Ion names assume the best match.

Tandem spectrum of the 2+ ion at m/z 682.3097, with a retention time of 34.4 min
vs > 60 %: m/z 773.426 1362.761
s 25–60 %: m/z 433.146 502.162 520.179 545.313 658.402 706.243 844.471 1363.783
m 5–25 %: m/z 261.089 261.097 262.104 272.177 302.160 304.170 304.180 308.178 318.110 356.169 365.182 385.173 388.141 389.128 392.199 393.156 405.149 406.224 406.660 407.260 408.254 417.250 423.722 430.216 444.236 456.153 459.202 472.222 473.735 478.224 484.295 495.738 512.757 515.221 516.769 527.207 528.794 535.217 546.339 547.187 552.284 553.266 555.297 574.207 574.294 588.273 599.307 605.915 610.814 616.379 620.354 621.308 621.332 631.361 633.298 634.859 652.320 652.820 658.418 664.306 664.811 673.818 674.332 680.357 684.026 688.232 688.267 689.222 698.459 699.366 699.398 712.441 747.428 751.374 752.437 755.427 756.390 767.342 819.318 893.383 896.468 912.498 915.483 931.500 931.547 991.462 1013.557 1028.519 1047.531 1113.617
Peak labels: {"y2": 304.170, "y3": 417.250, "y4": 545.313, "y5": 658.402, "y6": 773.426, "y7": 844.471, "y8": 931.500, "y10^2": 552.284, "b2": 261.089, "b3": 318.110, "b4": 433.146, "b5": 520.179, "b7": 706.243, "b8": 819.318, "y6-H2O": 755.427, "y6-NH3": 756.390, "y9-H2O": 1028.519, "b5-H2O": 502.162, "b7-H2O": 688.232, "b7-NH3": 689.222, "precursor-NH3^2": 673.818}
Match: YN[-17.0265]GDSADLQLER [70%]

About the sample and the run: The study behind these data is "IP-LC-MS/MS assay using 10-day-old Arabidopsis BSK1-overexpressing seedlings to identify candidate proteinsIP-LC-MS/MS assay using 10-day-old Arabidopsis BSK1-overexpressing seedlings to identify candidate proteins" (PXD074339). The sample analysed here came from Arabidopsis thaliana. Experimental condition: material: seedlings; time: 10 days; extract: anti-GFP immunoprecipitation. Digestion was done with trypsin. Measured on timsTOF Pro (CID).